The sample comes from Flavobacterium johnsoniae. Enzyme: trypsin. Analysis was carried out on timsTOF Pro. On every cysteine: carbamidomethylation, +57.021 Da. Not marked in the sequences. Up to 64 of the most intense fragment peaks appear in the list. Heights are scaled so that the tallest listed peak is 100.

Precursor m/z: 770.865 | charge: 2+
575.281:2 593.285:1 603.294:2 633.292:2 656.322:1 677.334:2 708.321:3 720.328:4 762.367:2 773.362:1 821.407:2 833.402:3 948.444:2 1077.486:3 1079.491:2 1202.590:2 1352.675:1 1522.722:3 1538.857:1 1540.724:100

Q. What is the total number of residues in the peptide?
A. A total of 14 residues.

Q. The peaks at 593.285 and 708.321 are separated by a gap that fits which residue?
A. Spacing 115.036 -> aspartate (D), residue mass 115.027.

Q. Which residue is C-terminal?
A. Arginine, R.

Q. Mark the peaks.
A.
* 1540.724 = parent+
* 720.328 = y7+
* 833.402 = y8+
* 708.321 = b6+
* 1077.486 = y10+
* 603.294 = y11++
* 1079.491 = b10+
* 948.444 = y9+
* 762.367 = parent-NH3++
* 821.407 = b7+
* 633.292 = y6+
* 575.281 = b5-H2O+
* 593.285 = b5+

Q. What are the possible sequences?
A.
- STFKEDLSGNDTAR 0.99

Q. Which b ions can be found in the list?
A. b5, b6, b7 and b10.